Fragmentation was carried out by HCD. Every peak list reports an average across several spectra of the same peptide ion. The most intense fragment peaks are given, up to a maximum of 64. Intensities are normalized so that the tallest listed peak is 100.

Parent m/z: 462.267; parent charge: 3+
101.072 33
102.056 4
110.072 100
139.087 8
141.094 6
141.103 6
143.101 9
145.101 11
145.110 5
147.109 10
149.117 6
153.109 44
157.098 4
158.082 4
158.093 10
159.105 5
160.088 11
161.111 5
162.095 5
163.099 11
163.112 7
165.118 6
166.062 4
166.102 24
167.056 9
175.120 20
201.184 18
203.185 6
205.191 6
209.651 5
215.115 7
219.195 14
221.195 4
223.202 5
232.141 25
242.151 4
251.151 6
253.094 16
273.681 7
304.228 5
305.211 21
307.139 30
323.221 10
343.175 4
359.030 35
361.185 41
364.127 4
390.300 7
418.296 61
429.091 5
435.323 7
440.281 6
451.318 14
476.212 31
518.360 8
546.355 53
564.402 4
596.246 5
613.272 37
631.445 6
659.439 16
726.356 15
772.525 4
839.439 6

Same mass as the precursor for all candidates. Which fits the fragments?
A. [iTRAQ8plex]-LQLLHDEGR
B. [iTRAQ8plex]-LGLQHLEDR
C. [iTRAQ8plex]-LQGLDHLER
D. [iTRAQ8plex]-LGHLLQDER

A; [iTRAQ8plex]-LQLLHDEGR. The number of matched b and y ions is 12 for A, 2 for B, 4 for C and 2 for D.

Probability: 99%
Peak labels:
110.072	Imm-H
418.296	b1
546.355	b2
361.185	y3
613.272	y5
101.072	Imm-Q
476.212	y4
307.139	y5++
232.141	y2
305.211	cleaved tag
175.120	y1
659.439	b3
253.094	int(HD)
726.356	y6
158.093	y1-NH3
518.360	a2
390.300	a1
215.115	y2-NH3
631.445	a3
251.151	int(LH)
839.439	y7
596.246	y5-NH3
343.175	y3-H2O
772.525	b4
242.151	int(QL)
102.056	Imm-E